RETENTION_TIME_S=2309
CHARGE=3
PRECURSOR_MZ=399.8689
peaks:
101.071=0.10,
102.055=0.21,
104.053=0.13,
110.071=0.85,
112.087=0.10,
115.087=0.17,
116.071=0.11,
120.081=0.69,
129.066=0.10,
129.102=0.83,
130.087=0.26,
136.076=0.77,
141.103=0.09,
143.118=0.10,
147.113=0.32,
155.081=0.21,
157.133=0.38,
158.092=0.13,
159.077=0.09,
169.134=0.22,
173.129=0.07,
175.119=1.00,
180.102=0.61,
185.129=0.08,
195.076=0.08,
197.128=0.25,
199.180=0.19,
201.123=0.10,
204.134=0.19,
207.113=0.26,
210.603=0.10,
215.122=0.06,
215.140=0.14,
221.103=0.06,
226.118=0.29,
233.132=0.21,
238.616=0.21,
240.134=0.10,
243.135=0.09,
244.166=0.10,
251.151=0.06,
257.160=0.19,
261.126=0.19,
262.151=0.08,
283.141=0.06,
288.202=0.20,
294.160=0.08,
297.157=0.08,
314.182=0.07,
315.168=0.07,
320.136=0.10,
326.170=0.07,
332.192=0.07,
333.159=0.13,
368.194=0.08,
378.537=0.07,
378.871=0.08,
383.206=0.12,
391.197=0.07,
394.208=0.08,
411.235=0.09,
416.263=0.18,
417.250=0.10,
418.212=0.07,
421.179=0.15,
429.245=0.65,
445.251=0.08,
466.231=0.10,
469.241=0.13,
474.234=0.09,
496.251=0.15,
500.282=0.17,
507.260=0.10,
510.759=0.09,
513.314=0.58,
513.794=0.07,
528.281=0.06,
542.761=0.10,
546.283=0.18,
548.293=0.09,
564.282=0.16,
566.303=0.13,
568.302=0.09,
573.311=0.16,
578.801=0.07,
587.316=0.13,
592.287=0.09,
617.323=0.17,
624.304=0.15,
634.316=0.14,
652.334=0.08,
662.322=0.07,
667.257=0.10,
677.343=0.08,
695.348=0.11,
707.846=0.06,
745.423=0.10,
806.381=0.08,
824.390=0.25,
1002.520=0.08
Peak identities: 101.07 (imm(Q)), 102.06 (imm(E)), 104.05 (imm(M)), 110.07 (imm(H)), 129.10 (y1-H2O), 130.09 (y1-NH3), 147.11 (y1), 197.13 (b2-CH4SO), 204.13 (y2), 233.13 (a2), 261.13 (b2), 283.14 (internal PQG), 314.18 (y3-H2O), 315.17 (y3-NH3), 332.19 (y3), 378.54 (precursor-CH4SO+++), 378.87 (precursor-CH4SO+++ 13C), 411.24 (y4-H2O), 429.25 (y4), 469.24 (y8++), 510.76 (y9-CH4SO++), 542.76 (y9++), 566.30 (y5), 695.35 (y6), 806.38 (y7-H2O), 824.39 (y7)
Proposed peptide: IM[+15.9949]LEEHPQGK [confident]
Explained intensity: 32% | Cleavages seen: 9 of 9 | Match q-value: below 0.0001 | Species: Mus musculus | Measured neutral mass: 1196.585 Da | Order not shown by the fragments: none

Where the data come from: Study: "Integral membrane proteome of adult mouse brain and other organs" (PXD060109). Organism: Mus musculus. Sample conditions: genotype: wild type; material: lung; extract: integral membrane fraction (carbonate-extracted); time: adult. Peptides were produced with trypsin as the protease.